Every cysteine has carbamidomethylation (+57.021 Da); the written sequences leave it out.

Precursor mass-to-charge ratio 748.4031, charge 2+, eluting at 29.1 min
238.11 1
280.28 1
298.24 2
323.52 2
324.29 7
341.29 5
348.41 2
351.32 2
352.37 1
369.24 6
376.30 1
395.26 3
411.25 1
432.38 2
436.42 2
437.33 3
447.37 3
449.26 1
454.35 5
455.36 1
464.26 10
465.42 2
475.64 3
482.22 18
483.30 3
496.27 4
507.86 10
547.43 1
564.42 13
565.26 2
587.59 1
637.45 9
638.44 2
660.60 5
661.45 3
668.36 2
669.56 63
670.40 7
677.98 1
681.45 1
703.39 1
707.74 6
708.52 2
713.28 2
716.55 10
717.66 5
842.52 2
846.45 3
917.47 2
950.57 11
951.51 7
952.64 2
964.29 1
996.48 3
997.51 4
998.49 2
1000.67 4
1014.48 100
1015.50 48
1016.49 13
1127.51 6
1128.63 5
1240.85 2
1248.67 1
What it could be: {"ASPLLPANHVTM[+15.9949]TK": "confident, 99%"}
Elemental formula: C65H110N18O20S; Monoisotopic mass: 1494.7864 Da; Precursor mass error: +3.5 ppm; Bond coverage: 6 of 13; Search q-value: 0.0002; Species: Sus scrofa; Order taken from the database: A1-S2, P3-L4, P6-A7, N8-V10, M12-K14
Annotated peaks: 1014.48 y9; 669.56 y12 2+; 1015.50 y9 iso1; 482.22 b5; 564.42 y10 2+; 507.86 y9 2+; 464.26 b5-H2O; 1127.51 y10; 369.24 b4; 1128.63 y10 iso1; 454.35 a5; 341.29 a4; 496.27 y4; 997.51 y9-NH3; 1000.67 b10; 996.48 y9-H2O; 483.30 b5 iso1; 846.45 y7; 395.26 y3; 465.42 b5-H2O iso1; 998.49 y9-NH3 iso1

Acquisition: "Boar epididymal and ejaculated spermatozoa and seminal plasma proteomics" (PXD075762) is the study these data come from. The biological material was derived from Sus scrofa domesticus. Recorded for this sample: strain: Pietrain; material: ejaculated spermatozoa; health: mature fertile; fraction: gel band 3; extract: SDS extraction, SDS-PAGE in-gel tryptic digest. Protein cleavage by trypsin. Instrument = LTQ Orbitrap Velos; fragmentation = CID. Fragments were measured at unit resolution, so match them within 0.5 m/z.